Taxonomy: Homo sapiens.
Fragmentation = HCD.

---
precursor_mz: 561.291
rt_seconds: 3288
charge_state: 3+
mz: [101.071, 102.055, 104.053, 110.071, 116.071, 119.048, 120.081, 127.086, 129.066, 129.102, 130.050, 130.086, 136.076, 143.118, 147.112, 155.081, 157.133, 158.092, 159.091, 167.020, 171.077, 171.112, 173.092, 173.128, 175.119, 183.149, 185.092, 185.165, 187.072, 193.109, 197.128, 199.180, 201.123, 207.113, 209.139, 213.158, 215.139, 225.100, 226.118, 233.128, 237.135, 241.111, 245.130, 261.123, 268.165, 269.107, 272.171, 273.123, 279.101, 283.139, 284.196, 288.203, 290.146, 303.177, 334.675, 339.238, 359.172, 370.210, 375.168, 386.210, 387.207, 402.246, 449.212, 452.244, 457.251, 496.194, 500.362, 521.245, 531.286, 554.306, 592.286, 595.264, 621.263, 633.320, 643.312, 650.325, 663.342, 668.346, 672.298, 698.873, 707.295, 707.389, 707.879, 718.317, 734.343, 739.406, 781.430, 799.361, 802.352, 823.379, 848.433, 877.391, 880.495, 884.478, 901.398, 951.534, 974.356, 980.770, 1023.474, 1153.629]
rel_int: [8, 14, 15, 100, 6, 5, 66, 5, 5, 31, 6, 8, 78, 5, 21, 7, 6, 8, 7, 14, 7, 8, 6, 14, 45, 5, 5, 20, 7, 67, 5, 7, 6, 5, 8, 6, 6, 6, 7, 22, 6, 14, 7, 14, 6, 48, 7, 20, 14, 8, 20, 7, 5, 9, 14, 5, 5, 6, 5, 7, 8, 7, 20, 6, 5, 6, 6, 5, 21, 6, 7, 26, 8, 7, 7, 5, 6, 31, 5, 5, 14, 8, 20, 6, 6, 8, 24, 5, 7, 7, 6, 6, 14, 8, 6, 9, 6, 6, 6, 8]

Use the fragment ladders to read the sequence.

The precursor appears at m/z 561.291 with charge 3+; its neutral mass is 1680.851 Da.

Beginning at water plus a proton (19.018), read the y ions from the C-terminus:
y1 175.119: +156.101 = R
y2 303.177: +128.058 = Q
y3 402.246: +99.069 = V
y4 531.286: +129.040 = E
y5 668.346: +137.060 = H
y6 781.430: +113.084 = L/I
y7 880.495: +99.065 = V
y8 951.534: +71.039 = A
y10 1153.629: +202.095 = possibly A + M, or T + T
Delta mass, final y ion to intact peptide (MH+): 528.23 = an open gap

The b-ion series, read from the N-terminus, with a start of 1.007 (one proton):
b2 269.107: +268.100 = possibly H + M
b ion 802.352: +533.245 = an open gap

From b 269.107, y 1153.629 and the neutral mass: 260.13 = possibly L/I + M(+15.99), or P + Y

Combined: <268.100><260.13><202.095>AVLHEVQR. These steps give only the mass of each gap. I and L are not distinguished.

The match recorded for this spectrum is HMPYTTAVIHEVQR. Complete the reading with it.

268.100: HM, 268.099 by calculation
260.13: PY, 260.116 by calculation
202.095: TT, 202.095 by calculation
The peptide's calculated mass is 1680.841 Da.

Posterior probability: 90%
Fragment matches: 101.071 is imm Q, 102.055 is imm E, 104.053 is imm M, 110.071 is imm H, 136.076 is imm Y, 158.092 is y1-NH3, 175.119 is y1, 241.111 is a2, 269.107 is b2, 284.196 is AVI internal, 303.177 is y2, 334.675 is y5^2, 402.246 is y3, 531.286 is y4, 633.320 is PYTTAV internal, 668.346 is y5, 781.430 is y6, 802.352 is b7, 880.495 is y7, 951.534 is y8, 1153.629 is y10